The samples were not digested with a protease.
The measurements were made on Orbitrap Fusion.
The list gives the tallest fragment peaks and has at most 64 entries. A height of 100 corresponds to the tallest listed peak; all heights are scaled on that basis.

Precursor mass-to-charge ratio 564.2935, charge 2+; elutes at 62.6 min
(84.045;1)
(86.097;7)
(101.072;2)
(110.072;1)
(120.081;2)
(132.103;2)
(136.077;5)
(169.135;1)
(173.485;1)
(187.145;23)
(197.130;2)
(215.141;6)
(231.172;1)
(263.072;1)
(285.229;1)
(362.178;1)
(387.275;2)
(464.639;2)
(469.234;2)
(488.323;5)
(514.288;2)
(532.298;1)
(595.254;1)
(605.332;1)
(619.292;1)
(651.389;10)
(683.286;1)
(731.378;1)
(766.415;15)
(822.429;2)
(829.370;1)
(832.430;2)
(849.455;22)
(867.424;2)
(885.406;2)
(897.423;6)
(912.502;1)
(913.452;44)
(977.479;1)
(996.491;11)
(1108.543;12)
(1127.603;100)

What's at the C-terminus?
Leucine or isoleucine (L/I).

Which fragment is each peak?
86.10 (L/I immonium) | 132.10 (y1) | 136.08 (Y immonium) | 187.15 (a2) | 197.13 (b2-H2O) | 215.14 (b2) | 231.17 (y2) | 263.07 (internal-M[+15.9949]D) | 362.18 (b3) | 387.28 (y3) | 488.32 (y4) | 532.30 (precursor-CH4SO++) | 651.39 (y5) | 766.42 (y6) | 849.46 (y7-CH4SO) | 897.42 (b7) | 913.45 (y7) | 996.49 (b8)

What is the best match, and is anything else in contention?
#1 TIM[+15.9949]DYTRVI, fairly high, 90%
#2 TIM[+15.9949]DYTRVL, very low, 10%
The I/L forms fit the peaks equally well.

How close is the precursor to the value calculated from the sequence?
Taking 564.2919 as the calculated m/z, the error equals +2.8 ppm.

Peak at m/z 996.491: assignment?
Assignment for m/z 996.491: b8, i.e. the first 8 residues (TIMDYTRV), charge 1+.